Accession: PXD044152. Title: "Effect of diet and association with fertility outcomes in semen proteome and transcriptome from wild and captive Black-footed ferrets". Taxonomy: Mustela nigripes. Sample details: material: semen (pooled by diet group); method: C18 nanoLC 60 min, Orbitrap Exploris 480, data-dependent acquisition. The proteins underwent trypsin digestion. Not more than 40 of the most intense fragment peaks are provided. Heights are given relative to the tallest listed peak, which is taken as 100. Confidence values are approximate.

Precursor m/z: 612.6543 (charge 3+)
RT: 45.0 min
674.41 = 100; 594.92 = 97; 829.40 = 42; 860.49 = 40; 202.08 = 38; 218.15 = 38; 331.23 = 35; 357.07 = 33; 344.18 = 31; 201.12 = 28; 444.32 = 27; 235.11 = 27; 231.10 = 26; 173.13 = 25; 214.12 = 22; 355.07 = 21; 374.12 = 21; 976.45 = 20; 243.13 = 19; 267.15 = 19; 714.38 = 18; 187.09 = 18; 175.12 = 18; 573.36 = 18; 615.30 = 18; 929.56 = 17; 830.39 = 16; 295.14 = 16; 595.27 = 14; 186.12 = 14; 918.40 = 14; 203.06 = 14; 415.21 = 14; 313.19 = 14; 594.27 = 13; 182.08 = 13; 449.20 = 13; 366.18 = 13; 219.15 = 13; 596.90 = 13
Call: LKDEEVDFWTELLAK (firm, 99%)
Modifications: none | Calculated mass: 1834.9353 Da | Bond coverage: 8 of 14 | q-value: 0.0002 | Precursor neutral mass: 1834.941 Da | Stretches of unproven order: L1-E5, V6-D7, A14-K15
Annotation: 201.12 = y2-NH3; 218.15 = y2; 331.23 = y3; 344.18 = internal-TEL; 374.12 = internal-DEE; 444.32 = y4; 573.36 = y5; 615.30 = b5; 674.41 = y6; 829.40 = b7; 860.49 = y7